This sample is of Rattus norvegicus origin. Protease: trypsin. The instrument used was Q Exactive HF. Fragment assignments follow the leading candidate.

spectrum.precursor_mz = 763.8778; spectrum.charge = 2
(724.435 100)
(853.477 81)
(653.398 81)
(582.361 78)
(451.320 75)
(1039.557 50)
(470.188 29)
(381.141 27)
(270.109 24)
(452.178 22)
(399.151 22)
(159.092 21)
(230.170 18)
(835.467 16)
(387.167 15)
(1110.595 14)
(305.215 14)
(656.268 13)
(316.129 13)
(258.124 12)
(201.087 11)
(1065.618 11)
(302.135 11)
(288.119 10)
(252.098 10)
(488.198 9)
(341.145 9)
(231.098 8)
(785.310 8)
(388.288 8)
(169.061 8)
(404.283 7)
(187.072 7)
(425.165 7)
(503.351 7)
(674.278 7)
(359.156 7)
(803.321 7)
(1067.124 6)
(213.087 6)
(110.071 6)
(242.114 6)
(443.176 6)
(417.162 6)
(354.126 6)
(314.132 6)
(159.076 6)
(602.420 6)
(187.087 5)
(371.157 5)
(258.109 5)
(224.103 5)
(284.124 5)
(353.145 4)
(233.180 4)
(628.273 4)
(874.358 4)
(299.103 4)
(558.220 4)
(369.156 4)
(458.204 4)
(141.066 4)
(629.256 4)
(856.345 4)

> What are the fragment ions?
451.320 y1, 582.361 y2, 653.398 y3, 724.435 y4, 853.477 y5, 1039.557 y6, 1110.595 y7, 187.072 b2, 288.119 b3, 417.162 b4, 488.198 b5, 674.278 b6, 803.321 b7, 874.358 b8, 835.467 y5-H2O, 169.061 b2-H2O, 270.109 b3-H2O, 399.151 b4-H2O, 470.188 b5-H2O, 656.268 b6-H2O, 785.310 b7-H2O, 856.345 b8-H2O, 159.076 a2, 201.087 internal EA, 213.087 internal TE-H2O, 231.098 internal TE, 258.124 internal AW, 284.124 internal TEA-H2O, 302.135 internal TEA, 316.129 internal WE, 359.156 internal GTEA, 369.156 internal EAW-H2O, 387.167 internal EAW, 458.204 internal AWEA, 159.092 W immonium, 305.215 cleaved tag

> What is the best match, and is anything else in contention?
EGTEAWEAAMK[TMTpro]
Confidence: confident
Next best: -

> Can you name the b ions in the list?
b2, b3, b4, b5, b6, b7 and b8.

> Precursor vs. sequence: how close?
The m/z calculates to 763.8776, so the error is +0.2 ppm.

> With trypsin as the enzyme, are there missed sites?
None present.

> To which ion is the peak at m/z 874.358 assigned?
For m/z 874.358, the assignment is b8: the first 8 residues (EGTEAWEA), charge 1+.